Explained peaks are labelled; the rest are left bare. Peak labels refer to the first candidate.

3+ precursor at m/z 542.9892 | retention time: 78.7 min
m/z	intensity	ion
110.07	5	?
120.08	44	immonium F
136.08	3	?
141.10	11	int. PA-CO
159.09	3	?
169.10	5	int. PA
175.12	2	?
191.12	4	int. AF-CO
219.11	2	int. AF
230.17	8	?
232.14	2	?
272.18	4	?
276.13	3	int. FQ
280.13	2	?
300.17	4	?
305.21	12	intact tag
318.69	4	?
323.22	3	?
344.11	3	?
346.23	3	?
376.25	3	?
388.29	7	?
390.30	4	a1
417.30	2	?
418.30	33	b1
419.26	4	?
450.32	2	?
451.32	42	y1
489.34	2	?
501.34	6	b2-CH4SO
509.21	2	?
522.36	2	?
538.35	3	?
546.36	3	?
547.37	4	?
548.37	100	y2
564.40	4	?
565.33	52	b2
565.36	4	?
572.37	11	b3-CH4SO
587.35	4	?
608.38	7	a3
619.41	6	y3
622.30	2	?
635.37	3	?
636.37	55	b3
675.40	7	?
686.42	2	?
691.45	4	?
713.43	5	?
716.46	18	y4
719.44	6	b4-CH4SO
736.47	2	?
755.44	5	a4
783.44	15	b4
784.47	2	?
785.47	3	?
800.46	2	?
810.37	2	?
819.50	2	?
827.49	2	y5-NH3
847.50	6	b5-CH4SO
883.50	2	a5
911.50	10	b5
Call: [TMTpro]-LM[Oxidation]AFQPAPK[TMTpro]
Probability correct: 0.99
Alternatives: none
Modifications: a TMTpro tag on the N-terminus, oxidation on M2 and a TMTpro tag on K9; Formula: C63[13C]14H125N13[15N]4O18S; Error: -0.2 ppm; Share of listed intensity explained: 78%; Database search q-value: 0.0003; From protein: Pyrroline-5-carboxylate reductase 2 (Pycr2, Q922Q4); Protein positions: 108-116; Organism: Mus musculus; Observed mass: 1625.946 Da; Residues whose order the peaks leave open: none

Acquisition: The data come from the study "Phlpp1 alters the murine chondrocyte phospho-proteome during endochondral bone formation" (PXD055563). Source species: Mus musculus. Conditions of this sample: material: chondrocytes; extract: total protein (unenriched); fraction: 06. The protease used was trypsin. Instrument | Orbitrap Fusion Lumos.